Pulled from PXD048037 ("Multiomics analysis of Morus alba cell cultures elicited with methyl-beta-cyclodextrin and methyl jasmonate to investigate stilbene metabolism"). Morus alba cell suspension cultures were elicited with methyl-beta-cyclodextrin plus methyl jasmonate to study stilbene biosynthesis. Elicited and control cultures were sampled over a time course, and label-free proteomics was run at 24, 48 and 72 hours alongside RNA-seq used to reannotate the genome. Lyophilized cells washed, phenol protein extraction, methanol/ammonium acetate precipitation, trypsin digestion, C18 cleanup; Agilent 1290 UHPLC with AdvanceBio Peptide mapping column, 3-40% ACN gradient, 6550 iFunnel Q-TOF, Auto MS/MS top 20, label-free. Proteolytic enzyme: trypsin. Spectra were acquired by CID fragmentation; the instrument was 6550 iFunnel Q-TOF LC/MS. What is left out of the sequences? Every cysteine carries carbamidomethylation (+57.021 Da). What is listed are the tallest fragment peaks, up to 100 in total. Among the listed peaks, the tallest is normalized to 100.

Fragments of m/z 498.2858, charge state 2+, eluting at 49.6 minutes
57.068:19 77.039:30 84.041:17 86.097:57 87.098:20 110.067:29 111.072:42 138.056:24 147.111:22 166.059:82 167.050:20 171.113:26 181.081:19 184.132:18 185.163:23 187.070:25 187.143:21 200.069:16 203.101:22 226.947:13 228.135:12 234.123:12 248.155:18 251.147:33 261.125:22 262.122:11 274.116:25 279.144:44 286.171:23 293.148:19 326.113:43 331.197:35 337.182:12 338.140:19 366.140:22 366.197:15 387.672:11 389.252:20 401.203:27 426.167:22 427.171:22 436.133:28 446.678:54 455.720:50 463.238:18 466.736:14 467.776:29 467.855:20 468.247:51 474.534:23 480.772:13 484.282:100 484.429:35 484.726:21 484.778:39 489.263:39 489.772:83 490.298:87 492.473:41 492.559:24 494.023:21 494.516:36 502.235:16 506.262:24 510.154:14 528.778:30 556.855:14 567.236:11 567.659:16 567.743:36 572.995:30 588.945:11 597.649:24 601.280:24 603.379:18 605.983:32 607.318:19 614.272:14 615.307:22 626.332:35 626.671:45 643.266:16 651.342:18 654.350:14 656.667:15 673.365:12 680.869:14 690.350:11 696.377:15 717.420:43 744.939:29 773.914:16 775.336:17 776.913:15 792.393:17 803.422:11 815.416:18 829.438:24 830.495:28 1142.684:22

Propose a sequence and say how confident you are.
(+27.99)-HLNITLTR (0.85)

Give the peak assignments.
86.097 -> imm L/I, 166.059 -> b1, 251.147 -> a2, 279.144 -> b2, 389.252 -> y3, 489.772 -> precursor-NH3++, 490.298 -> y4, 506.262 -> b4, 603.379 -> y5, 607.318 -> b5, 717.420 -> y6, 803.422 -> b7-H2O, 830.495 -> y7

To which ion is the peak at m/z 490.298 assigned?
The ion observed at m/z 490.298 is y4. It represents the last 4 residues (TLTR), charge 1+.

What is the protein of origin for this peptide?
Heat shock 70 kDa protein, mitochondrial (L484_014800, W9SKK5, Morus notabilis), residues 333 to 340.